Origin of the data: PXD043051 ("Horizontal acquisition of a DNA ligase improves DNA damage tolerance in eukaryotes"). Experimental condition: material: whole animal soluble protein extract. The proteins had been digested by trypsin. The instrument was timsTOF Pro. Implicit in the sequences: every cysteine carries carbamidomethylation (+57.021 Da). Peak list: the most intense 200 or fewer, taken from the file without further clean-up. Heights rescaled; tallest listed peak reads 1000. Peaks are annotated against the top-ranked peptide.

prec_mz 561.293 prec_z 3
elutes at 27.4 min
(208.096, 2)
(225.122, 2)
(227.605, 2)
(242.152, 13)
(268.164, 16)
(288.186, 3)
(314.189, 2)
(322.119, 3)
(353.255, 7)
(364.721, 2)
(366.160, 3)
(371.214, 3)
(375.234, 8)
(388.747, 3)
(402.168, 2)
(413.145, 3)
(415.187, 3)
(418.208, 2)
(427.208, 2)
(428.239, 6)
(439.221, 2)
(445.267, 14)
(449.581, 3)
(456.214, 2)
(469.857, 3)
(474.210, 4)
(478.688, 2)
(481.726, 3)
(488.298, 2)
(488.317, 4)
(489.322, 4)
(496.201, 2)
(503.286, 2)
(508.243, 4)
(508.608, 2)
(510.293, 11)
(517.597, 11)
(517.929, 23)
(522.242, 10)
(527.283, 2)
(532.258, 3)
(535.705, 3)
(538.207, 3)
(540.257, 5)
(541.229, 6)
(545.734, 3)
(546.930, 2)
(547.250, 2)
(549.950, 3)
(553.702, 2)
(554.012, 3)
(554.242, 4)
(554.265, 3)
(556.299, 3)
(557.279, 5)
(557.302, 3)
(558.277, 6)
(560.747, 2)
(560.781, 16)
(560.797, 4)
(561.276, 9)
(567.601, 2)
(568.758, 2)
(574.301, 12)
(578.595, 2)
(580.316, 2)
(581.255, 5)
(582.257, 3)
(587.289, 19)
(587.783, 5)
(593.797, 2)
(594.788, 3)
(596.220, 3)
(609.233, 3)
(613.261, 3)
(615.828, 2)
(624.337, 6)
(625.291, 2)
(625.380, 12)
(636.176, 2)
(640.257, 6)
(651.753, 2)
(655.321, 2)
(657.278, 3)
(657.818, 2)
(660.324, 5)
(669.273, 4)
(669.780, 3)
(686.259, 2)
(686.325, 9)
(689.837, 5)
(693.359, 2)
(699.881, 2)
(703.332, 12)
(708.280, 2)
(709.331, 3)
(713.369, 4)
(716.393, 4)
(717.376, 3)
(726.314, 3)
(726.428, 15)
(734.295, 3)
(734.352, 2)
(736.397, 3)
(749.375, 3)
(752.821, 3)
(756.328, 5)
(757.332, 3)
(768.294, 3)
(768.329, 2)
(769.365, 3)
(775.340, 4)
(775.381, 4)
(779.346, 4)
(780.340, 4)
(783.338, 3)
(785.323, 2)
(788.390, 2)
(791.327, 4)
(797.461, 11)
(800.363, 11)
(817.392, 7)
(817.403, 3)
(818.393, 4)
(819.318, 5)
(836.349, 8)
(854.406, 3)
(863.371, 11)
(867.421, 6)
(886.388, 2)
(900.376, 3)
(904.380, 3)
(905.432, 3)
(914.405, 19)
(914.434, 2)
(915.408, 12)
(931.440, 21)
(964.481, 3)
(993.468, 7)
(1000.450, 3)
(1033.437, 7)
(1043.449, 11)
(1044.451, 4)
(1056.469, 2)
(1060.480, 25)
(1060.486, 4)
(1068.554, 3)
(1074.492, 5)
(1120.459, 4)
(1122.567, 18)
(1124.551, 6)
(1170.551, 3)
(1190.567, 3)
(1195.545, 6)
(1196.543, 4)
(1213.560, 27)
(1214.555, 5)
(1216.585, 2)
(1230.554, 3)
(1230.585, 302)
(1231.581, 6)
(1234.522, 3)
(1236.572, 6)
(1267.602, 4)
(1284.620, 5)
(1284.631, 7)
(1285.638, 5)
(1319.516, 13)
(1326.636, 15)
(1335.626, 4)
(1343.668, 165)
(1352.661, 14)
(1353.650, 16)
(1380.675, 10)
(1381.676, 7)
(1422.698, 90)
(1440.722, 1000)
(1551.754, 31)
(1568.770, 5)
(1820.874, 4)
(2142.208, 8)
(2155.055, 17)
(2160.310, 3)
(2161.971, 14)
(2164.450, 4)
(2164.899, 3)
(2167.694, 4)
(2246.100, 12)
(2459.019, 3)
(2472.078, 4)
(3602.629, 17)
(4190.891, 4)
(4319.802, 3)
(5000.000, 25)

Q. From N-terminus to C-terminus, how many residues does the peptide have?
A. Peptide length = 14 residues.

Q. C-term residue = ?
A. That is arginine (R).

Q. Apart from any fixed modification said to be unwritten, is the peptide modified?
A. The answer is no.

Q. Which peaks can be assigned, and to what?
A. 225.122 = b2-NH3 | 242.152 = b2 | 268.164 = int(PIG) | 314.189 = y2-NH3 | 428.239 = y3-NH3 | 445.267 = y3 | 510.293 = int(PIGLE) | 556.299 = y4-H2O | 557.279 = y4-NH3 | 574.301 = y4 | 587.289 = y9++ | 624.337 = int(PIGLEN) | 686.325 = y5-NH3 | 800.363 = y6-NH3 | 817.392 = y6 | 818.393 = y6 13C | 914.405 = y7-NH3 | 915.408 = y7-NH3 13C | 931.440 = y7 | 1043.449 = y8-NH3 | 1044.451 = y8-NH3 13C | 1060.480 = y8 | 1213.560 = y10-NH3 | 1214.555 = y10-NH3 13C | 1230.585 = y10 | 1231.581 = y10 13C | 1326.636 = y11-NH3 | 1343.668 = y11 | 1422.698 = y12-H2O | 1440.722 = y12 | 1551.754 = y13-NH3 | 1568.770 = y13

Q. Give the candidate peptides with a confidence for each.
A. LQPIGLENNEENRR, 0.99